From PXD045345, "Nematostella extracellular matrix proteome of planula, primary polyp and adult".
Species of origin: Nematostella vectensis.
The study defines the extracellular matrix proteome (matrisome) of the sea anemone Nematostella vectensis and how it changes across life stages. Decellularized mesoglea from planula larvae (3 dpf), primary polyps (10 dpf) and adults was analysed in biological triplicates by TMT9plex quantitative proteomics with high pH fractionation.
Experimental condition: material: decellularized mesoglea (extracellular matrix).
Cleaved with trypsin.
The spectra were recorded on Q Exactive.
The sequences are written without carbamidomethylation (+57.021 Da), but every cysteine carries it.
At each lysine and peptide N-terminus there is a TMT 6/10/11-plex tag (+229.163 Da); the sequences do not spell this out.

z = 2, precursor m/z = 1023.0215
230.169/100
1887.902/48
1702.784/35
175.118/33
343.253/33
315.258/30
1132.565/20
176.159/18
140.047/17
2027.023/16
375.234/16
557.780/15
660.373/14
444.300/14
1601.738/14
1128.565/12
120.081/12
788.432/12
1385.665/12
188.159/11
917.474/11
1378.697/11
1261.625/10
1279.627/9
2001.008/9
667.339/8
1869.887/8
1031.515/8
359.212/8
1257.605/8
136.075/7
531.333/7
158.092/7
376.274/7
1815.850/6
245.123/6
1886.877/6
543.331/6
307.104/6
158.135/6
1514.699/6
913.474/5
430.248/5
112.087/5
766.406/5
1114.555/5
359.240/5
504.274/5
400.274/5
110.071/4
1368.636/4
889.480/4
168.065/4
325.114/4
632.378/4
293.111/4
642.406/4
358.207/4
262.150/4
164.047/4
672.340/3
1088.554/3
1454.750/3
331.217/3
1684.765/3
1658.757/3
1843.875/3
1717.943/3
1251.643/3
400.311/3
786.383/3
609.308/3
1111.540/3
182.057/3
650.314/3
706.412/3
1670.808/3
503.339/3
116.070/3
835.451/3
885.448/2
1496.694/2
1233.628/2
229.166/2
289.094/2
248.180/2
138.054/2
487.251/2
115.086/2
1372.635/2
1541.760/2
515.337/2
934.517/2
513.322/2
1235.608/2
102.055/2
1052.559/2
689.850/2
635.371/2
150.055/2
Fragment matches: 175.12 y1; 262.15 y2; 375.23 y3; 504.27 y4; 667.34 y5; 766.41 y6; 913.47 y7; 1128.57 y9; 1257.61 y10; 1385.67 y11; 1514.70 y12; 1601.74 y13; 1702.78 y14; 343.25 b1; 444.30 b2; 531.33 b3; 660.37 b4; 788.43 b5; 917.47 b6; 1031.52 b7; 1132.57 b8; 1279.63 b9; 1378.70 b10; 1541.76 b11; 1670.81 b12; 158.09 y1-NH3; 245.12 y2-NH3; 358.21 y3-NH3; 487.25 y4-NH3; 650.31 y5-NH3; 1111.54 y9-NH3; 1368.64 y11-NH3; 1496.69 y12-H2O; 1684.77 y14-H2O; 513.32 b3-H2O; 1114.56 b8-H2O; 1261.63 b9-H2O; 315.26 a1; 503.34 a3; 632.38 a4; 889.48 a6; 1251.64 a9; 293.11 int(YE); 102.06 immonium E; 112.09 immonium R-NH3; 120.08 immonium F; 136.08 immonium Y; 230.17 cleaved tag
Suggested sequence: ITSEQENTFVYELSR
Reliability: 99%
Modifications: only the fixed ones
Chemical formula: C87[13C]4H142N21[15N]O31
Theoretical neutral mass: 2044.0316 Da
Bonds covered: 14 of 14
Measured neutral mass: 2044.028 Da